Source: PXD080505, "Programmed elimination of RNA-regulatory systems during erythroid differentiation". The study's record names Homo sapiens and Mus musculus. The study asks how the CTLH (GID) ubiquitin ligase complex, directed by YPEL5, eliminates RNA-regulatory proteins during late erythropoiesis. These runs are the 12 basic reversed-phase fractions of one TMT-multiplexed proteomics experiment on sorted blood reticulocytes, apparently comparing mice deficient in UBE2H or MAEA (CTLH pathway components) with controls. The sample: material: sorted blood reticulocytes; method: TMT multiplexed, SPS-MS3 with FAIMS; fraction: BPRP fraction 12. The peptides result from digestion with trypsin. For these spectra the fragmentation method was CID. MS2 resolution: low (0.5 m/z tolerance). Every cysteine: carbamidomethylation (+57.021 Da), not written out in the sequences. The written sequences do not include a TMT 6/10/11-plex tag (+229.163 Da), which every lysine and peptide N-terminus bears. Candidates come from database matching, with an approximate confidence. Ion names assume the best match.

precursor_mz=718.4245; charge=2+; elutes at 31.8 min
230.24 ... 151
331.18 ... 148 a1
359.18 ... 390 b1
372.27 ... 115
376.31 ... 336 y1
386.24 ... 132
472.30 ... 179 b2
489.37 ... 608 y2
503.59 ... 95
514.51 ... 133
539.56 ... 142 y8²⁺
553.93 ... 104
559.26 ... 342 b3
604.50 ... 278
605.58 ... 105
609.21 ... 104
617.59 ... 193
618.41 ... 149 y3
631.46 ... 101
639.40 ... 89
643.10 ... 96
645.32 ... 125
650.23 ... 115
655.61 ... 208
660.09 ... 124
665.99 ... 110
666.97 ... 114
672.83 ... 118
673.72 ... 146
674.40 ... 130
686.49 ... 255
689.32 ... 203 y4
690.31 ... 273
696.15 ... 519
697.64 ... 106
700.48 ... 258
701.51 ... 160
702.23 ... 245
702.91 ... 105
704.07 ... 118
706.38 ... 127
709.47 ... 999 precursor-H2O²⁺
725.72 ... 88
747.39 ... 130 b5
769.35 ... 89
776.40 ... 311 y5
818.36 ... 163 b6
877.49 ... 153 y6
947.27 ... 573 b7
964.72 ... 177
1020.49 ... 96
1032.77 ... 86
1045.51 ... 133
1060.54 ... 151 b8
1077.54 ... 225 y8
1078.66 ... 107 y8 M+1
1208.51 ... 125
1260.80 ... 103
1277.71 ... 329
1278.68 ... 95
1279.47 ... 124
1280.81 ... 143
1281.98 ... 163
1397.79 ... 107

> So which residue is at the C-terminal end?
Lysine [K].

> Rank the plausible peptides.
1. ELSTSAEIK (0.99)

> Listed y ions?
y1, y2, y3, y4, y5, y6 and y8.